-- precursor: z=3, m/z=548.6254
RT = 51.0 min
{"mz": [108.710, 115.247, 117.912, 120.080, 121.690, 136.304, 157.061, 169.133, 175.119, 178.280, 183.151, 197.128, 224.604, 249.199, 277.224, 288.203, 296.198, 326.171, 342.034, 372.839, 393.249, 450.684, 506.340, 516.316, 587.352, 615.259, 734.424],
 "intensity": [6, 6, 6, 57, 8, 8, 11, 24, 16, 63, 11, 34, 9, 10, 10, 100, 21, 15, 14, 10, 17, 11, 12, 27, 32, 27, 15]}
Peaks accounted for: [(175.119, "y1 +R"), (288.203, "y2 +I"), (516.316, "y4 +LD"), (587.352, "y5 +A"), (734.424, "y6 +F"), (197.128, "b2 +PV"), (296.198, "b3 +V"), (393.249, "b4 +P"), (506.340, "b5 +I"), (169.133, "a2"), (326.171, "internal PID"), (615.259, "internal PIDSSD"), (120.080, "imm F")]
ID: PVVPIDSSDFALDIR
How sure: 0.99
Modified residues: none
Chemical formula: C74H118N18O24
Precursor mass error: -1.4 ppm
Matched intensity: 68%
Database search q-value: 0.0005
Protein: Peptidyl-glycine alpha-amidating monooxygenase (PAM, P19021)
Species: Homo sapiens
Observed mass: 1642.854 Da

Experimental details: This sample is of Homo sapiens origin. The protease used was trypsin. Fragmentation was carried out by HCD, with Thermo Orbitrap Fusion Lumos Tribrid as the instrument.